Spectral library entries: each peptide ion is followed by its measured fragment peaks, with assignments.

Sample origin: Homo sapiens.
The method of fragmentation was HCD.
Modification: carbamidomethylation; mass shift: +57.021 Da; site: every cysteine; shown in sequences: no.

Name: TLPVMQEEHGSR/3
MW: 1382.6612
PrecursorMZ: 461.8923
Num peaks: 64
110.071 4 Imm-H
129.102 5
136.075 6
142.122 3
143.117 6
145.097 1
149.044 4
149.074 5
155.117 6
157.133 3
169.133 63
175.118 8 y(1)
187.143 100 a(2)
197.128 28 b(2)-H2O
203.120 6 internal VM-CO
215.138 15 b(2)
228.618 6 y(4)++
231.115 1 internal VM
243.079 3
249.159 8
258.107 2 internal QE
260.105 11 internal MQ
260.196 2
262.149 2 y(2)
284.135 5 y(5)-H2O++
288.202 1
319.171 22 y(3)
328.167 4 internal PVM
341.017 16
343.694 2
348.657 3 y(6)-H2O++
359.027 56
359.171 1 internal VMQ
384.513 1
389.147 4 internal MQE
390.515 25 y(10)+++
412.685 12 y(7)-H2O++
413.178 18 y(7)-NH3++
421.688 5 y(7)++
429.087 22
433.214 3
456.230 29 y(4)
469.691 10
478.203 5 y(8)-H2O++
479.197 1
487.210 50 y(8)++
504.275 4
536.744 15 y(9)++
567.261 3 y(5)-H2O
576.264 3 y(10)-H2O++
585.270 39 y(5)
647.345 9
655.248 3
696.305 4 y(6)-H2O
704.394 1
714.314 31 y(6)
749.386 2
791.420 3
824.363 6 y(7)-H2O
825.350 7 y(7)-NH3
842.372 21 y(7)
956.390 3 y(8)-NH3
973.411 35 y(8)
1072.472 5 y(9)
P(correct): 0.99

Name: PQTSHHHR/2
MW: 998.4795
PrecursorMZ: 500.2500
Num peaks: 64
110.072 18 Imm-H
115.088 28
157.109 4 y(1)-H2O
158.094 5 y(1)-NH3
175.120 70 y(1)
195.089 9
198.125 18 a(2)
213.071 7
226.120 58 b(2)
252.147 7
258.100 5
273.031 6
274.190 4
275.127 12 internal HH
279.663 7
293.653 5 y(4)++
294.171 7 y(2)-H2O
312.180 46 y(2)
314.138 4
327.169 11 b(3)
348.193 8
359.185 25
376.703 9
378.688 8 y(6)-H2O++
387.694 6 y(6)++
393.696 5
396.191 4 b(4)-H2O
397.172 4 b(4)-NH3
414.202 5 b(4)
421.259 15
425.208 5
432.213 6 y(3)-NH3
433.713 7
434.208 10
442.718 17 y(7)-H2O++
443.213 26 y(7)-NH3++
449.240 44 y(3)
451.723 5 y(7)++
463.207 6 internal TSHH
467.759 4
469.234 4
473.728 11
482.733 25
491.245 12 precursor-H2O++
533.248 4 b(5)-H2O
551.263 10 b(5)
558.319 32
586.300 25 y(4)
600.267 6
655.325 4 y(5)-H2O
660.327 6 a(6)
673.332 43 y(5)
688.322 9 b(6)
695.378 5
714.349 4
730.351 7
752.401 5
756.372 9 y(6)-H2O
757.361 9 y(6)-NH3
774.380 100 y(6)
825.380 6 b(7)
884.433 5 y(7)-H2O
885.419 7 y(7)-NH3
902.442 17 y(7)
P(correct): 0.99

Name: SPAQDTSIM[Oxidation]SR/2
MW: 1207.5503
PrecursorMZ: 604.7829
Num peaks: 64
110.072 5
129.103 21
136.076 6
141.102 15 internal PA-CO
147.113 18
157.097 70 a(2)
169.097 20 internal PA
175.119 14 y(1)
183.077 5
185.092 80 b(2)
200.103 16 internal AQ
213.991 9
232.061 10
238.119 26 b(3)-H2O
255.019 12
256.129 53 b(3)
262.150 13 y(2)
273.030 22
273.154 20
274.013 17
284.009 30
297.155 19 internal PAQ
297.191 10
305.182 5
315.203 75
356.194 5 a(4)
384.185 27 b(4)
409.187 15 y(3)
412.186 17
454.977 10
455.967 18
468.215 11 y(8)-H2O++
469.250 14
471.988 9
479.959 5
495.219 10
496.992 19
499.216 21 b(5)
507.973 10
509.991 15
522.271 16 y(4)
529.268 15 y(10)-CH4SO++
545.302 11 y(5)-CH4SO
552.755 18 y(10)-NH3++
561.267 58 y(10)++
572.785 18 precursor-CH4SO++
595.776 13 precursor-H2O++
596.268 17 precursor-NH3++
609.302 32 y(5)
646.353 27 y(6)-CH4SO
670.337 25
710.348 54 y(6)
761.379 56 y(7)-CH4SO
762.373 17
825.375 100 y(7)
872.416 11
889.443 39
935.425 5 y(8)-H2O
936.412 21 y(8)-NH3
937.504 8
953.432 59 y(8)
960.479 33 y(9)-CH4SO
1007.445 11 y(9)-NH3
1024.467 67 y(9)
P(correct): 0.99

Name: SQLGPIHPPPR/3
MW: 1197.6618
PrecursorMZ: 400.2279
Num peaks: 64
105.066 22
110.072 32 Imm-H
113.108 7
115.087 3
117.115 6
120.081 22
121.122 7
127.087 4
129.102 15
130.086 6
136.076 10
138.091 5
141.102 6
143.118 3
147.113 5
153.110 3
155.082 5
158.093 3 y(1)-NH3
164.034 3
169.097 4
173.129 4
175.119 22 y(1)
181.061 12
183.149 8
197.129 4
199.071 5 b(2)-NH3
201.183 5
216.098 21 b(2)
217.118 3
219.194 5
221.305 7
221.319 4
228.171 4
231.189 69
232.192 100
233.642 13 y(4)++
240.171 3
268.165 4 internal LGP
272.172 5 y(2)
288.203 3
302.172 12 y(5)++
353.254 3
369.225 12 y(3)
369.259 6
377.229 4
404.776 4
405.225 5 internal GPIH
407.239 5 y(7)++
418.994 5
435.751 15 y(8)++
449.250 4 y(4)-NH3
451.316 5
464.286 3
466.278 78 y(4)
489.829 4
490.315 5
492.293 8 y(9)++
501.313 3
518.310 5
556.283 4
603.335 13 y(5)
630.358 5
701.393 7
716.420 3 y(6)
P(correct): 0.99